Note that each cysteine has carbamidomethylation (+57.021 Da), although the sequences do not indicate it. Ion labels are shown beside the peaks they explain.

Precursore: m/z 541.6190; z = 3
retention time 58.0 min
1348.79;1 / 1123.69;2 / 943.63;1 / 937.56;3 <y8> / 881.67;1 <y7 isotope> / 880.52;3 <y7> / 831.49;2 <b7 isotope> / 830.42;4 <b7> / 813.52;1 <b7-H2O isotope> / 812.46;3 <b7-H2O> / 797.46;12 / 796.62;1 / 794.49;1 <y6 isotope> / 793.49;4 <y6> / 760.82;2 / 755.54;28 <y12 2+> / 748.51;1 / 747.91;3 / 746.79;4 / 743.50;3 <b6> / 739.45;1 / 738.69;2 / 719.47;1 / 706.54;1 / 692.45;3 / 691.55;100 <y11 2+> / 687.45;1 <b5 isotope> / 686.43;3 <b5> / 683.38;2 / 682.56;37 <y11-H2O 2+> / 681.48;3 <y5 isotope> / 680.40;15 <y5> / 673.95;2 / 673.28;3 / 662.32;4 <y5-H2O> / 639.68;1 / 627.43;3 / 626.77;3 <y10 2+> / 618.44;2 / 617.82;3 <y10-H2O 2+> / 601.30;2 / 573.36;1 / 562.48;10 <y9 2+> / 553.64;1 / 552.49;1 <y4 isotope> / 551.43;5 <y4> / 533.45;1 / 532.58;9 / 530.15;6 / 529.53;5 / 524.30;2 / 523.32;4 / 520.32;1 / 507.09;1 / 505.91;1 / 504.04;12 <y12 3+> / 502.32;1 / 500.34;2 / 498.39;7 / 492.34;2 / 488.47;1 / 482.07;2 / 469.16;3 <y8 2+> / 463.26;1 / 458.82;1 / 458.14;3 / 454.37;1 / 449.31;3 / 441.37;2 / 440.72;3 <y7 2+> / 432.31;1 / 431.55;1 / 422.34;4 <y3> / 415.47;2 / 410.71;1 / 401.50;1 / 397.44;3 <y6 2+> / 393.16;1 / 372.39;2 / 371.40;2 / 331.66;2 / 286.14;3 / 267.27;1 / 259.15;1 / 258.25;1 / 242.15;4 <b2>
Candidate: IKEQ[+0.9840]WGSLEEFKK - 0.99
PTMs: deamidation on Q4; Molecular formula: C75H115N17O23; Error: -0.0 ppm; Intensity explained: 67%; Bonds covered: 10 of 12; Protein: Superoxide dismutase [Mn/Fe] 1 (sodA, P0A0J1); Residues: 102-114; Organism: Staphylococcus aureus; Residues whose order the peaks leave open: F11-K13

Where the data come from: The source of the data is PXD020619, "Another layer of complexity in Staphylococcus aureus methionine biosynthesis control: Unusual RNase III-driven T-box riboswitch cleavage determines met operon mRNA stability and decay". Sample origin: Staphylococcus aureus subsp. aureus str. Newman. Protease: trypsin. Fragmentation | CID. Fragments were measured at unit resolution, so match them within 0.5 m/z.